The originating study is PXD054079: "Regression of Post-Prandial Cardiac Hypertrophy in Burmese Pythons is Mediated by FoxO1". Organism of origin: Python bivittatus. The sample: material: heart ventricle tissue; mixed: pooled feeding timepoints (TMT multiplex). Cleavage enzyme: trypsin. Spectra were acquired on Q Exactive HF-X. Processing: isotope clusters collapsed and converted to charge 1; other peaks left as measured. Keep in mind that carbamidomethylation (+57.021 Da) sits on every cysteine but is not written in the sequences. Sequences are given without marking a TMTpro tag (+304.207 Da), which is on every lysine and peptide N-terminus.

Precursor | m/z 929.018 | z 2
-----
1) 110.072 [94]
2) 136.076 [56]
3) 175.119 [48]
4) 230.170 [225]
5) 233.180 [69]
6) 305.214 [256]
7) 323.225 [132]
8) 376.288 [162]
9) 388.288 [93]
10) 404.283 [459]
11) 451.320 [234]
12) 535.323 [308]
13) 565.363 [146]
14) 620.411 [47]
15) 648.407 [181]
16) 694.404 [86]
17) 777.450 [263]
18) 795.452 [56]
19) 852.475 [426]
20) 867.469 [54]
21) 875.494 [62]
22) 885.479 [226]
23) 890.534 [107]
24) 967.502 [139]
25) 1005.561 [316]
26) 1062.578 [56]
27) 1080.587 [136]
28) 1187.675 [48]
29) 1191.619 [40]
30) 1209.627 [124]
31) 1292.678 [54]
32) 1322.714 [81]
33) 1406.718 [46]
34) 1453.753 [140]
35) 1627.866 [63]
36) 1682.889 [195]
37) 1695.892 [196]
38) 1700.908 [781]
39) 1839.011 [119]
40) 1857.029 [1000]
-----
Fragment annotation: tag ion at 305.214, a1 at 376.288, b1 at 404.283, y1 at 451.320, b2 at 535.323, y2 at 565.363, a3 at 620.411, b3 at 648.407, y3 at 694.404, b4 at 777.450, y4 at 795.452, y5 at 852.475, b5 at 890.534, y6 at 967.502, b6 at 1005.561, b7 at 1062.578, y7 at 1080.587, y8-H2O at 1191.619, y8 at 1209.627, b9 at 1292.678, y9 at 1322.714, b10 at 1406.718, y10 at 1453.753, p at 1857.029
Peptide call: VMIELDGTENK
Reliability: 0.99
Molecular formula: C68[13C]14H139N15[15N]4O26S; Theoretical neutral mass: 1856.0210 Da; Intensity explained: 66%; From protein: Alpha-enolase (LOC103048343, A0A9F2WH56); Location: 93-103; Measured neutral mass: 1856.021 Da